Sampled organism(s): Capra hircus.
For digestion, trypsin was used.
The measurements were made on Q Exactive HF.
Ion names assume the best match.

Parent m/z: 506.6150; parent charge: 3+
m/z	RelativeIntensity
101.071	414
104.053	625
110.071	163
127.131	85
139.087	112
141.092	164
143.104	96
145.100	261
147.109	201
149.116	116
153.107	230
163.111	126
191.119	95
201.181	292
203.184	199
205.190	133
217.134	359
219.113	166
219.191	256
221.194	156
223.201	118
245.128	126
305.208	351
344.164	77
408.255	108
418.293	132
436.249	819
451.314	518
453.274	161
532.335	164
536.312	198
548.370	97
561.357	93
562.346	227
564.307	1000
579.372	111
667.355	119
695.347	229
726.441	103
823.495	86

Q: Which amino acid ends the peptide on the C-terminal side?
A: Lysine (K).

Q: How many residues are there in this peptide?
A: 7 amino acid residues.

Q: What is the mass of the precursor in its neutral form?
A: In daltons, 1516.823, from (m/z − 1.00728) × 3.

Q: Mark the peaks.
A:
imm Q: 101.071
imm M: 104.053
internal-PF-CO: 217.134
internal-PF: 245.128
tag ion: 305.208
a1: 408.255
b1: 436.249
y1: 451.314
a2: 536.312
y2-H2O: 561.357
y2-NH3: 562.346
b2: 564.307
y2: 579.372
a3: 667.355
b3: 695.347
y3: 726.441
y4: 823.495

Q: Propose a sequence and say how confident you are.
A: {"[iTRAQ8plex]-MQMPFQK[iTRAQ8plex]": "confident, 99%"}

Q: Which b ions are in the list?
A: b1, b2 and b3.

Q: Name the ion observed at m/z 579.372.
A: The m/z 579.372 peak is y2, meaning the last 2 residues (QK), charge 1+.

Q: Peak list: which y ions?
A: y1, y2, y3 and y4.